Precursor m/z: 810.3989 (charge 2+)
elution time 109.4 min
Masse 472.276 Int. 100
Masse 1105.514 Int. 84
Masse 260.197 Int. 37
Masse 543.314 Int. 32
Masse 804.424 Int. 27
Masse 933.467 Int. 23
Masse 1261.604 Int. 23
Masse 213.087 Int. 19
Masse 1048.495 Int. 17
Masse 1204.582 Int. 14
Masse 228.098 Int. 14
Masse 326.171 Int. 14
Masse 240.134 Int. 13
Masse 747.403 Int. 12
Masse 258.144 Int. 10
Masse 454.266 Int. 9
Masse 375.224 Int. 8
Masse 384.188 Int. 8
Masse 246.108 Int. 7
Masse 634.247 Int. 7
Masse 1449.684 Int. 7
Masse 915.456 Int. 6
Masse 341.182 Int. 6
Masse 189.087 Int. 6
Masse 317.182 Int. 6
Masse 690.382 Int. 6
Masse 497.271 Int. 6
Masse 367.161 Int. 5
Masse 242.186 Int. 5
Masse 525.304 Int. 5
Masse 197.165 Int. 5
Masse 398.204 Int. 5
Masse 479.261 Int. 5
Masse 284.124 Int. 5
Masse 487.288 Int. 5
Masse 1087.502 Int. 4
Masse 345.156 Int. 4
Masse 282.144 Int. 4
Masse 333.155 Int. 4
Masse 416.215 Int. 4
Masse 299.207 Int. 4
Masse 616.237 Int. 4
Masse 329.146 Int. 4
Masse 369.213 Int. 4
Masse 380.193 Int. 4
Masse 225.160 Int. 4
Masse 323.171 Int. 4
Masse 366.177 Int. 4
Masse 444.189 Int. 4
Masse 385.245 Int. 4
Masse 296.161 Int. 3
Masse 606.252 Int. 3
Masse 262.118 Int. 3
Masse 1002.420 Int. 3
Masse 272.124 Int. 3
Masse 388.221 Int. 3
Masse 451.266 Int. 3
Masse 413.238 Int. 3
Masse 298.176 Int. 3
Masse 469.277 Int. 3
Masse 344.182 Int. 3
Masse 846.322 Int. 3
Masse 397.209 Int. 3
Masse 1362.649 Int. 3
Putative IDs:
1) GLSTGVGDEGGFAPDLK (prob. 99%)
Modifications: none | Explained intensity: 83% | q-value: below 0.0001 | Protein match: Enolase 1 (eno1, Q8KB35) | Precursor neutral mass: 1618.783 Da | Stretches of unproven order: G1-L2, L16-K17
Fragment assignments: y4 (472.276), y11 (1105.514), y2 (260.197), y5 (543.314), y8 (804.424), y9 (933.467), y13 (1261.604), int. PD (213.087), y10 (1048.495), y12 (1204.582), int. STG-H2O (228.098), int. PDL (326.171), b3-H2O (240.134), y7 (747.403), b3 (258.144), y4-H2O (454.266), y3 (375.224), int. STG (246.108), y15 (1449.684), y9-H2O (915.456), b4-H2O (341.182), int. ST (189.087), y6 (690.382), b6-H2O (497.271), y2-H2O (242.186), y5-H2O (525.304), b5-H2O (398.204), int. APD (284.124), y11-H2O (1087.502), int. GGFA (333.155), b5 (416.215), int. GVGD (329.146), int. GGF (262.118), int. VGD (272.124), a5 (388.221), int. APDL (397.209), y14 (1362.649)

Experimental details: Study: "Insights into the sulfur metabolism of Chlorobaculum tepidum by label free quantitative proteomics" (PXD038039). Sample: Chlorobaculum tepidum TLS. Conditions of this sample: material: whole cell lysate; time: 40 hours post incubation. Proteins were subjected to digestion with trypsin. Precursor fragmentation: HCD.